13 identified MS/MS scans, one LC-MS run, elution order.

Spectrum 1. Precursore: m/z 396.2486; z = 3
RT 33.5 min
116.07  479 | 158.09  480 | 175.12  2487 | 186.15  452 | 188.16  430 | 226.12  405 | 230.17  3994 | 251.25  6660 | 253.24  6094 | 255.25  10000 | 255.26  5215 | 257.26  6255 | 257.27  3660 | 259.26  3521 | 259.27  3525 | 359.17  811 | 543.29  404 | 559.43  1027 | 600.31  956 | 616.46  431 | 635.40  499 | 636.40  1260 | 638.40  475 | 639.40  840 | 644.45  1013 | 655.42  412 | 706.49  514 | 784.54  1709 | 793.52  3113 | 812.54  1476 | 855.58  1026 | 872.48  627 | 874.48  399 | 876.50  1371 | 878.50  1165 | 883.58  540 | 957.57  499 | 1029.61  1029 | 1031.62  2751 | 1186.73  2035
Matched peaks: y1 +R = 175.12; y5 = 543.29; y6 +G = 600.31; b2 +[TMT6plex]-K[TMT6plex]G = 644.45; b4 +PA = 812.54; b5 +A = 883.58; y1-NH3 = 158.09; a1 = 559.43; a2 = 616.46; a4 = 784.54; a5 = 855.58; precursor = 1186.73; tag ion = 230.17
Ranking:
#1 [TMT6plex]-K[TMT6plex]GPAAER [90%]
Formula: C46[13C]8H93N13[15N]2O14 | Mass error: +0.4 ppm | Share of listed intensity explained: 22% | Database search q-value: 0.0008

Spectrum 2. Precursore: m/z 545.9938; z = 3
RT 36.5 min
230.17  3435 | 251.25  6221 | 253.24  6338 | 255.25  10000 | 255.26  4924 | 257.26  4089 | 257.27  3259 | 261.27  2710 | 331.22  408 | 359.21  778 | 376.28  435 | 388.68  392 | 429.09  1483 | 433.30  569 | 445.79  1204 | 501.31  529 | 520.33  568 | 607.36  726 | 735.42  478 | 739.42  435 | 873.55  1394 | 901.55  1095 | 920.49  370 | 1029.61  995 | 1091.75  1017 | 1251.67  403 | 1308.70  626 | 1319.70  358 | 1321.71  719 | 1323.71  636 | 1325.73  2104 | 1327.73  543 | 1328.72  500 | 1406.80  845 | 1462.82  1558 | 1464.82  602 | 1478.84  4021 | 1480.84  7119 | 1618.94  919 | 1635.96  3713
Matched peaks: y1 +K[TMT6plex] = 376.28; y2 +G = 433.30; y3 +S = 520.33; y4 +S = 607.36; y5 +Q = 735.42; y7 +GQ = 920.49; b1 +[TMT6plex]-E = 359.21; b4 +K[TMT6plex]GQ = 901.55; b5 +Q = 1029.61; a1 = 331.22; a4 = 873.55; precursor = 1635.96; tag ion = 230.17
Ranking:
#1 [TMT6plex]-EK[TMT6plex]GQQSSGK[TMT6plex] [90%]
Formula: C61[13C]12H125N16[15N]3O22 | Mass error: +2.2 ppm | Share of listed intensity explained: 19% | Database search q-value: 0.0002

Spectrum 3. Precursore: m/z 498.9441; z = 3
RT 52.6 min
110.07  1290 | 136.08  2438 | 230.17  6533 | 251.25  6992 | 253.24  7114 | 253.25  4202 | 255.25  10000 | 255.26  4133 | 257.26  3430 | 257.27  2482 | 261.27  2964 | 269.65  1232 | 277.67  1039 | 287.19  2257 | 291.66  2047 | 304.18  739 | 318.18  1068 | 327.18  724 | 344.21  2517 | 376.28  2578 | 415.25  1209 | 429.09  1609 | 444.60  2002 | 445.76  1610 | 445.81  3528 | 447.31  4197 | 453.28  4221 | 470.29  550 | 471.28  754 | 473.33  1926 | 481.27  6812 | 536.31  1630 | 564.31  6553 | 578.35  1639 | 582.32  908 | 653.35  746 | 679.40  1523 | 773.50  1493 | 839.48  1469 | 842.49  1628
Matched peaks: y1 +K[TMT6plex] = 376.28; y2 +A = 447.31; y3 +M = 578.35; y4 +T = 679.40; b1 +[TMT6plex]-N = 344.21; b2 +H = 481.27; b3 +T = 582.32; b3 2+ = 291.66; b4 +A = 653.35; b4 2+ = 327.18; b3-H2O = 564.31; b4-H2O 2+ = 318.18; a2 = 453.28; imm(H) = 110.07; imm(Y) = 136.08; tag ion = 230.17
Ranking:
#1 [TMT6plex]-NHTAYTMAK[TMT6plex] [99%]
Formula: C60[13C]8H109N15[15N]2O18S | Mass error: +2.6 ppm | Share of listed intensity explained: 41% | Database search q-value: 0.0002

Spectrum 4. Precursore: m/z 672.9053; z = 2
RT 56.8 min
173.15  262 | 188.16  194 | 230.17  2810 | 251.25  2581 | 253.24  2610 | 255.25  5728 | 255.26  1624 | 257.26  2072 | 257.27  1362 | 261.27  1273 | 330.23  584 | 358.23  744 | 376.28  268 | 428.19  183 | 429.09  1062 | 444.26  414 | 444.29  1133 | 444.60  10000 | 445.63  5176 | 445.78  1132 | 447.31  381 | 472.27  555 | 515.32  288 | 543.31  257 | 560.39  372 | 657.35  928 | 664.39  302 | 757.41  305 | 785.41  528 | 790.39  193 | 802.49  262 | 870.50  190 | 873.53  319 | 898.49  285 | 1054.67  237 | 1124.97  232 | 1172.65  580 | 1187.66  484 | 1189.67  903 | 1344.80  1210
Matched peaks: y1 +K[TMT6plex] = 376.28; y2 +A = 447.31; y3 +L = 560.39; y6 +ANQ = 873.53; b1 +[TMT6plex]-Q = 358.23; b2 +N = 472.27; b3 +A = 543.31; b4 +N = 657.35; b5 +Q = 785.41; b6 +L = 898.49; a1 = 330.23; a3 = 515.32; a5 = 757.41; a6 = 870.50; precursor-NH3 2+ = 664.39; precursor = 1344.80; tag ion = 230.17
Ranking:
#1 [TMT6plex]-QNANQLAK[TMT6plex] [90%]
Formula: C52[13C]8H103N15[15N]2O17 | Mass error: +2.5 ppm | Share of listed intensity explained: 21% | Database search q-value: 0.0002

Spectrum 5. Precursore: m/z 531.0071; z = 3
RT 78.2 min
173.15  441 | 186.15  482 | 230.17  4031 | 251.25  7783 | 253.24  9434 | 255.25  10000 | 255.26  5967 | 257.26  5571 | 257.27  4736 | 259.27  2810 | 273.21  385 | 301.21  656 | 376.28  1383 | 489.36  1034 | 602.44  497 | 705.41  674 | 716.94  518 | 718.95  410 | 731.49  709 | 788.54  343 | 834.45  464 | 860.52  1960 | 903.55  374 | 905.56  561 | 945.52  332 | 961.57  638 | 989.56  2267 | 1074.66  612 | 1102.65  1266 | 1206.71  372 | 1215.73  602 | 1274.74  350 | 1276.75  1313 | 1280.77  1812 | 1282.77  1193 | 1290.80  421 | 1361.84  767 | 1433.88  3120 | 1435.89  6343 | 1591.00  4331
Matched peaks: y1 +K[TMT6plex] = 376.28; y2 +L = 489.36; y3 +I = 602.44; y4 +E = 731.49; y7 +SK[TMT6plex]D = 1290.80; b1 +[TMT6plex]-A = 301.21; b4 +SK[TMT6plex]D = 860.52; b5 +E = 989.56; b6 +I = 1102.65; b7 +L = 1215.73; a1 = 273.21; a5 = 961.57; a6 = 1074.66; precursor = 1591.00; tag ion = 230.17
Ranking:
#1 [TMT6plex]-ASK[TMT6plex]DEILK[TMT6plex] [90%]
Formula: C63[13C]12H130N13[15N]3O20 | Mass error: +2.1 ppm | Share of listed intensity explained: 24% | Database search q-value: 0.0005 | Protein match: Microsomal triglyceride transfer protein (A0A3Q2CVG4) | Protein's organism: Cyprinodon variegatus

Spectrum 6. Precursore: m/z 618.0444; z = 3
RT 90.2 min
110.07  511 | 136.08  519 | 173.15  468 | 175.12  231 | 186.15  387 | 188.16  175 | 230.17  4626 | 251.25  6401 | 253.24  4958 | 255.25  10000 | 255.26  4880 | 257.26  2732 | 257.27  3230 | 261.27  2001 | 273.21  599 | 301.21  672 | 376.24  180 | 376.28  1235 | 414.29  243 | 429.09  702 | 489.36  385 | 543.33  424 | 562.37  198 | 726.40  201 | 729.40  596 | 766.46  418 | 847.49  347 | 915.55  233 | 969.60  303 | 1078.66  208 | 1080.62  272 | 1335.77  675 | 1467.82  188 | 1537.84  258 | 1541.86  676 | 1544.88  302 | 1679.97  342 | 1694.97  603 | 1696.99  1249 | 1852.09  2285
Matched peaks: y1 +K[TMT6plex] = 376.28; y2 +I = 489.36; y4 +NY = 766.46; y5 2+ +K[TMT6plex] = 562.37; b1 +[TMT6plex]-A = 301.21; b2 +L = 414.29; b3 +E = 543.33; b5 +AD = 729.40; a1 = 273.21; imm(Y) = 136.08; tag ion = 230.17
Ranking:
#1 [TMT6plex]-ALEADK[TMT6plex]NYIK[TMT6plex] [90%]
Formula: C76[13C]12H145N16[15N]3O23 | Mass error: +2.1 ppm | Share of listed intensity explained: 18% | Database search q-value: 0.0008

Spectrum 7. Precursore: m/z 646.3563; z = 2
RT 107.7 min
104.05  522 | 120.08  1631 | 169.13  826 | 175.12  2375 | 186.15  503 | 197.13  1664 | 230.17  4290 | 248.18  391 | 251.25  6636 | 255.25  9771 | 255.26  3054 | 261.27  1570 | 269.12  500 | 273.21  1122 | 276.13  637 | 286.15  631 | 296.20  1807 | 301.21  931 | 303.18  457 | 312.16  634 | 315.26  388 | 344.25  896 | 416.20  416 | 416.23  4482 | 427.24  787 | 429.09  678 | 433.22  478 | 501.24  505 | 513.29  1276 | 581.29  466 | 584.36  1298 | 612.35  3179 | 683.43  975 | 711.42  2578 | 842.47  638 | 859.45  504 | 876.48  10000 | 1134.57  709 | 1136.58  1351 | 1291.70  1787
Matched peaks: y1 +R = 175.12; y2 +Q = 303.18; y4 +MF = 581.29; y7 +PVV = 876.48; b1 +[TMT6plex]-A = 301.21; b2 +D = 416.23; b3 +P = 513.29; b4 +V = 612.35; b5 +V = 711.42; b6 +M = 842.47; y2-NH3 = 286.15; y3-NH3 = 433.22; y7-NH3 = 859.45; a1 = 273.21; a4 = 584.36; a5 = 683.43; precursor = 1291.70; internal-PV-CO = 169.13; internal-PV = 197.13; internal-FQ = 276.13; internal-PVV = 296.20; internal-DPV = 312.16; internal-PVVM = 427.24; imm(M) = 104.05; imm(F) = 120.08; tag ion = 230.17
Ranking:
#1 [TMT6plex]-ADPVVMFQR [99%]
Formula: C55[13C]4H95N14[15N]O15S | Mass error: +1.8 ppm | Share of listed intensity explained: 63% | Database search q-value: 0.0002 | Protein match: Stearoyl-CoA desaturase b (A0A3Q2D323) | Protein's organism: Cyprinodon variegatus

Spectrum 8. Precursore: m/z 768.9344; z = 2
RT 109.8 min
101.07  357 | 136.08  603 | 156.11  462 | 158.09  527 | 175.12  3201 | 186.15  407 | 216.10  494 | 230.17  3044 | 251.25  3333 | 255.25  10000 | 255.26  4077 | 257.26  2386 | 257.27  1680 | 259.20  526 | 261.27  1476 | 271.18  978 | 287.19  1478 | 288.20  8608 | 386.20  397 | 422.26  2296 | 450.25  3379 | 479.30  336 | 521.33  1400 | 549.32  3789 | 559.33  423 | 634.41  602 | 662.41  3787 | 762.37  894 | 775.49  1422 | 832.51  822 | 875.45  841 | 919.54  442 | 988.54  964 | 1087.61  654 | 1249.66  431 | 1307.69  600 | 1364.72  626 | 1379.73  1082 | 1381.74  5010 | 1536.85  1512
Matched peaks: y1 +R = 175.12; y2 +I = 288.20; y7 = 762.37; y8 +L = 875.45; y9 +L = 988.54; y10 +V = 1087.61; b1 +[TMT6plex]-G = 287.19; b2 +Y = 450.25; b3 +V = 549.32; b4 +L = 662.41; b5 +L = 775.49; b6 +G = 832.51; b7 +S = 919.54; b10 +QSD = 1249.66; y1-NH3 = 158.09; y2-NH3 = 271.18; y3-NH3 = 386.20; a1 = 259.20; a2 = 422.26; a3 = 521.33; a4 = 634.41; internal-SQ = 216.10; imm(Q) = 101.07; imm(Y) = 136.08; tag ion = 230.17
Ranking:
#1 [TMT6plex]-GYVLLGSQSDIR [99%]
Formula: C65[13C]4H114N17[15N]O21 | Mass error: +2.1 ppm | Share of listed intensity explained: 56% | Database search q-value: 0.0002

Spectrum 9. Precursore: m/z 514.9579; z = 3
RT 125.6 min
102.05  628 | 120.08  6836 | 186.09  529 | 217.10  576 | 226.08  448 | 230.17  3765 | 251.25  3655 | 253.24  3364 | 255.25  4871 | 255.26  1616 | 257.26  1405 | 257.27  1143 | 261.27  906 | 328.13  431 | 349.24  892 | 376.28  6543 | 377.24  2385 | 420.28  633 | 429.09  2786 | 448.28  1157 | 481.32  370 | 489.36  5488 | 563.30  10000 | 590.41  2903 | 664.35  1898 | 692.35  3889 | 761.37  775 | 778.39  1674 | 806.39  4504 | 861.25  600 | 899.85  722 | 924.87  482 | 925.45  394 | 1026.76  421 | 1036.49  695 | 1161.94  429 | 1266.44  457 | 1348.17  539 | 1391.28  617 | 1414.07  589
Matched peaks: y1 +K[TMT6plex] = 376.28; y2 +L = 489.36; y3 +T = 590.41; b1 +[TMT6plex]-F = 377.24; b2 +A = 448.28; b3 +D = 563.30; b4 +E = 692.35; b5 +N = 806.39; b7-H2O = 1036.49; a1 = 349.24; a2 = 420.28; a4 = 664.35; a5 = 778.39; imm(E) = 102.05; imm(F) = 120.08; tag ion = 230.17
Ranking:
#1 [TMT6plex]-FADENFTLK[TMT6plex] [99%]
Formula: C66[13C]8H113N13[15N]2O20 | Mass error: +1.5 ppm | Share of listed intensity explained: 66% | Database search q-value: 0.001

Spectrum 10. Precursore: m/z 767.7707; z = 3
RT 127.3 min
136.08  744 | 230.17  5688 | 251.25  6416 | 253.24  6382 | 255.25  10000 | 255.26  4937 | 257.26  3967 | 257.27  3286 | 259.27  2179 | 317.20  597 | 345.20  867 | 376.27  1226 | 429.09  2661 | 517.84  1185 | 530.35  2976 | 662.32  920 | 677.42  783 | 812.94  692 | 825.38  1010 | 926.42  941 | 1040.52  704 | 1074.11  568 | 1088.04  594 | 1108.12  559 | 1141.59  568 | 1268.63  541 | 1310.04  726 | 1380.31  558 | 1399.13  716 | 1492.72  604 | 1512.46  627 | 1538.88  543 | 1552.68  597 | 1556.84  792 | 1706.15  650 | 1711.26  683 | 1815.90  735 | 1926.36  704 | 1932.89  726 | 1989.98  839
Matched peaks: y1 +K[TMT6plex] = 376.27; y3 +PG = 530.35; y4 +F = 677.42; y5 2+ +K[TMT6plex] = 517.84; b1 +[TMT6plex]-S = 317.20; b4 +ESE = 662.32; b5 +Y = 825.38; b6 +T = 926.42; b10 2+ = 812.94; imm(Y) = 136.08; tag ion = 230.17
Ranking:
#1 [TMT6plex]-SESEYTILDK[TMT6plex]FPGK[TMT6plex] [99%]
Formula: C97[13C]12H172N19[15N]3O31 | Mass error: +1.3 ppm | Share of listed intensity explained: 24% | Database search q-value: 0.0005 | Protein match: isoleucine--tRNA ligase (A0A3Q2DK28) | Protein's organism: Cyprinodon variegatus

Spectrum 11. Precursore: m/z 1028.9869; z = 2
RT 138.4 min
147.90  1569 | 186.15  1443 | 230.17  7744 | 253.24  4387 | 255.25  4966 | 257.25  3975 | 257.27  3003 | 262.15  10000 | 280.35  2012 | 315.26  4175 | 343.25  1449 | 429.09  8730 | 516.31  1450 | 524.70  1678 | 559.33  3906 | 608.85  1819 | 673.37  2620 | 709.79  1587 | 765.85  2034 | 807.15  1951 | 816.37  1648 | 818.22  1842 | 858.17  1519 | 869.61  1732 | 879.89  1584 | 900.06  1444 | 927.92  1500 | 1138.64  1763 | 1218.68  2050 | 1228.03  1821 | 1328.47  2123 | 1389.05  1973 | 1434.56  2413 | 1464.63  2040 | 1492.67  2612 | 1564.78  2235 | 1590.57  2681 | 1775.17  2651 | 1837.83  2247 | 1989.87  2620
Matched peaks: y2 +SR = 262.15; b1 +[TMT6plex]-I = 343.25; b3 +TD = 559.33; b4 +N = 673.37; a1 = 315.26; tag ion = 230.17
Ranking:
#1 [TMT6plex]-ITDNIGC[Carbamidomethyl]VMSGMTADSR [90%]
Formula: C79[13C]4H142N23[15N]O30S3 | Mass error: +0.1 ppm | Share of listed intensity explained: 27% | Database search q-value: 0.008 | Protein match: Proteasome subunit alpha type (A0A3Q2CV74) | Protein's organism: Cyprinodon variegatus

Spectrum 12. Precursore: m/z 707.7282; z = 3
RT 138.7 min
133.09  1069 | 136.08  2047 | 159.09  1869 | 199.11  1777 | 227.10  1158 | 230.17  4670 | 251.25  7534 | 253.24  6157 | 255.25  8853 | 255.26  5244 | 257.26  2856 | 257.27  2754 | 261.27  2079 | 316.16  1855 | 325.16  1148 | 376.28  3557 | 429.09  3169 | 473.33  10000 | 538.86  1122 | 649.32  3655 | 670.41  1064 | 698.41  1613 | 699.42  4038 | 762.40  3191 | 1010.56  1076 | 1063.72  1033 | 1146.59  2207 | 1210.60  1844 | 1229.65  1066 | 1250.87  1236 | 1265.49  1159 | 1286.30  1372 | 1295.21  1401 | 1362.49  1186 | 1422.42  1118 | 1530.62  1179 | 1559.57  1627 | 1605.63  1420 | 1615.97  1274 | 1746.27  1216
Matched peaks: y1 +K[TMT6plex] = 376.28; y2 +P = 473.33; y4 +PE = 699.42; b4 = 649.32; b5 +L = 762.40; b9 = 1210.60; y9-NH3 = 1229.65; b5-CH4SO = 698.41; b9-CH4SO = 1146.59; imm(Y) = 136.08; tag ion = 230.17
Ranking:
#1 [TMT6plex]-GM[Oxidation]NTLIGYDLVPEPK[TMT6plex] [90%]
Formula: C90[13C]8H159N19[15N]2O28S | Mass error: +1.6 ppm | Share of listed intensity explained: 36% | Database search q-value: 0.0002

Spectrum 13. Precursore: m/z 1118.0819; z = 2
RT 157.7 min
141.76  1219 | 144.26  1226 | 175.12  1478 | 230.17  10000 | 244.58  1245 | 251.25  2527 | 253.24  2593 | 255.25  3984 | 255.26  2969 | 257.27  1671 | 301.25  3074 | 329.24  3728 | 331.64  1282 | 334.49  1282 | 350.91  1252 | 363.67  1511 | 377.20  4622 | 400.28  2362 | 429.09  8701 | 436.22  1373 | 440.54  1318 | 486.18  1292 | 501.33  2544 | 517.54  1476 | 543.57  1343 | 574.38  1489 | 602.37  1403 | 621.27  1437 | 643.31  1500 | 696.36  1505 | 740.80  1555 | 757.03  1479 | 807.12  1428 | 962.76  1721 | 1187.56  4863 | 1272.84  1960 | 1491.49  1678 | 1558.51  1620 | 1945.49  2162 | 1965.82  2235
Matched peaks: y1 +R = 175.12; y3 +AM = 377.20; y5 +ED = 621.27; y11 = 1187.56; b1 +[TMT6plex]-V = 329.24; b2 +A = 400.28; b3 +T = 501.33; b4 +T = 602.37; a1 = 301.25; a4 = 574.38; tag ion = 230.17
Ranking:
#1 [TMT6plex]-VATTLFGEPPSATIEDAMR [90%]
Formula: C95[13C]4H160N23[15N]O32S | Mass error: +1.6 ppm | Share of listed intensity explained: 39% | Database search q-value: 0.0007

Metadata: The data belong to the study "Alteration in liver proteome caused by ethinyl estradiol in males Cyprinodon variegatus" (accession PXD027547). The sample analysed here came from Cyprinodon variegatus. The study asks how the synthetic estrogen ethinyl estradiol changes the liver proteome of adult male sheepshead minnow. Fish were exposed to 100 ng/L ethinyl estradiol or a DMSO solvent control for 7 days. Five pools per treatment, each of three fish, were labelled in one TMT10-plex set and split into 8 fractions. Recorded for this sample: run type: fraction series; material: liver; sex: male; TMT mix: 5 ethinyl estradiol 100 ng/L pools and 5 solvent control (DMSO) pools; time: 7 days exposure. Proteolysis: trypsin. MS used: LTQ Orbitrap Elite.